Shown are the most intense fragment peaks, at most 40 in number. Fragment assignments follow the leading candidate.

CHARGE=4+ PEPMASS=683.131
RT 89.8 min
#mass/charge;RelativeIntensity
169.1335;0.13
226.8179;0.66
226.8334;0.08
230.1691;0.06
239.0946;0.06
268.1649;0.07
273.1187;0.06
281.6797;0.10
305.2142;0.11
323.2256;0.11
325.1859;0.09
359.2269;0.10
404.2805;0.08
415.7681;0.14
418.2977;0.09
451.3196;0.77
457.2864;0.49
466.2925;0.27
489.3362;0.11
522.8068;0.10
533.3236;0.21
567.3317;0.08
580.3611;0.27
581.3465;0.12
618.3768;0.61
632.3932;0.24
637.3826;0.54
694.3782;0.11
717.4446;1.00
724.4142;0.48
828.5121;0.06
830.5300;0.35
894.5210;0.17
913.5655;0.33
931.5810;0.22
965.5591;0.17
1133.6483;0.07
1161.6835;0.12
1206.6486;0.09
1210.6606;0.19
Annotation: 451.32 y1, 580.36 y2, 637.38 y3, 724.41 y4, 894.52 y6, 965.56 y7, 1161.68 y9, 581.35 y9++, 418.30 b1, 489.34 b2, 618.38 b3, 717.44 b4, 830.53 b5, 931.58 b6, 1133.65 b8, 281.68 y2-H2O++, 913.57 b6-H2O, 268.16 int PVA, 273.12 int SGQ, 325.19 int PVAG, 305.21 cleaved tag
Likeliest peptide: [TMTpro]-LAEVLTMASGQYPVAGLSGEK[TMTpro]
Reliability: almost certain, 99%
Modified residues: a TMTpro tag on the N-terminus and a TMTpro tag on K21; Theoretical neutral mass: 2728.4966 Da; Bond coverage: 14 of 20; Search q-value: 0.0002; Measured neutral mass: 2728.495 Da; Stretches of unproven order: M7-A8, S9-Y12, P13-V14, G16-L17

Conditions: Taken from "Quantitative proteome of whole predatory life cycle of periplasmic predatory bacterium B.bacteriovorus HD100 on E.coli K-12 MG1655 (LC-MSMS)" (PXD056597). The sample comes from Bdellovibrio bacteriovorus HD100. Conditions of this sample: strain: HD100 and K-12 MG1655; material: cell pellet; genotype: wild type; medium: Ca/HEPES buffer. Enzyme used for proteolysis: trypsin. The experiment used Orbitrap Fusion Lumos as its mass spectrometer.